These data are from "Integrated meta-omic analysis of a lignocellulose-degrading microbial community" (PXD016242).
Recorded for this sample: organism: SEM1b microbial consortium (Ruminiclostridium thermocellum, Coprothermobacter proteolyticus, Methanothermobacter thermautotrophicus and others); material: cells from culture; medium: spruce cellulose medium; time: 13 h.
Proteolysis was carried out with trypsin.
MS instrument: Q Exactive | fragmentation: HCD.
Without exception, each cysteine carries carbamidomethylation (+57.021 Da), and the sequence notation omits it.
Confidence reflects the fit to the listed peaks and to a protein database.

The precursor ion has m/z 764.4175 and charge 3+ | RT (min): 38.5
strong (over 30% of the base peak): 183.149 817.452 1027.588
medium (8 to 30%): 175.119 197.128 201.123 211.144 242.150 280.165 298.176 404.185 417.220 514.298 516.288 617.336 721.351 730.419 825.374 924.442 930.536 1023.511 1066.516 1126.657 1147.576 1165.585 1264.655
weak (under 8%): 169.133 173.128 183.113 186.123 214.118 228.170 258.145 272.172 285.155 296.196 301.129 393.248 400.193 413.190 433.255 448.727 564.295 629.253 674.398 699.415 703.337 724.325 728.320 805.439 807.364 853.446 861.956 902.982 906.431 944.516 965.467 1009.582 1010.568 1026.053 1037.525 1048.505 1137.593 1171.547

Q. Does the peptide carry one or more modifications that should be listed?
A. The answer is no.

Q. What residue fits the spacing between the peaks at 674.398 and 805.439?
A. The spacing comes out at 131.041. That corresponds to methionine (M), residue mass 131.040.

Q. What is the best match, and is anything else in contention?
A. AGIPVVHMCTVVPISLTVGANR
ID confidence: firm

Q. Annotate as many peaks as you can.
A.
169.133 → int PV-CO
173.128 → int TV-CO
175.119 → y1
183.113 → int TV-H2O
183.149 → int IP-CO
197.128 → int PV
201.123 → int TV
211.144 → int IP
242.150 → b3
258.145 → int TVG
280.165 → int PIS-H2O
296.196 → int PVV
298.176 → int PIS
400.193 → y4-NH3
417.220 → y4
433.255 → int PVVH
514.298 → y10++
516.288 → y5
564.295 → int PVVHM
617.336 → y6
674.398 → b7
724.325 → int PVVHMC
730.419 → y7
805.439 → b8
817.452 → y8
930.536 → y9
965.467 → b9
1009.582 → y10-H2O
1010.568 → y10-NH3
1027.588 → y10
1048.505 → b10-H2O
1066.516 → b10
1126.657 → y11
1137.593 → a11
1147.576 → b11-H2O
1165.585 → b11
1264.655 → b12

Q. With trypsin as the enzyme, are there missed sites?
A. No, none.

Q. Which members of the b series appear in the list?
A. b3, b7, b8, b9, b10, b11 and b12.

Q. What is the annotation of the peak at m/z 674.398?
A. That's b7 at m/z 674.398, in other words the first 7 residues (AGIPVVH), charge 1+.